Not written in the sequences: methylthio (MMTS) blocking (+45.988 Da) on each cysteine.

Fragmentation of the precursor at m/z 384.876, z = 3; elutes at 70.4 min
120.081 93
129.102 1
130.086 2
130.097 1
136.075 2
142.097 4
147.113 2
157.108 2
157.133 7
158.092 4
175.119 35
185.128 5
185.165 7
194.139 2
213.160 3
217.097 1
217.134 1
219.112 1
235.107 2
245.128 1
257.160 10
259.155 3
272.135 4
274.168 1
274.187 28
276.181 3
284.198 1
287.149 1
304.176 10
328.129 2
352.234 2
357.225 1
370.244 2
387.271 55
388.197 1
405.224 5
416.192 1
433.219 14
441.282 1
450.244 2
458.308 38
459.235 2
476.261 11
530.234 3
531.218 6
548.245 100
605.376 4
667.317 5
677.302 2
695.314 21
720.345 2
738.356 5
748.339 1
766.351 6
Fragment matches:
y1	175.119
y2	274.187
y3	387.271
y3^2	194.139
y4	458.308
y5	605.376
b2	304.176
b3	433.219
b4	548.245
b5	695.314
b6	766.351
y1-H2O	157.108
y1-NH3	158.092
y2-NH3	257.160
y3-NH3	370.244
y4-NH3	441.282
b2-NH3	287.149
b3-NH3	416.192
b4-H2O	530.234
b4-NH3	531.218
b5-H2O	677.302
b6-H2O	748.339
a2	276.181
a3	405.224
a5	667.317
a6	738.356
AL-CO internal	157.133
AL internal	185.128
LV-CO internal	185.165
LV internal	213.160
FA internal	219.112
ALV internal	284.198
immonium F	120.081
Proposed peptide: RFEDFALVR (confidence 99%)
PTMs: none; Calculated mass: 1151.6087 Da; Intensity explained: 91%; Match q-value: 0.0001; Residues whose order the peaks leave open: R1-F2

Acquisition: The sample derives from Marchantia polymorpha. The peptides result from digestion with trypsin. Data were collected with HCD fragmentation on Orbitrap Exploris 480.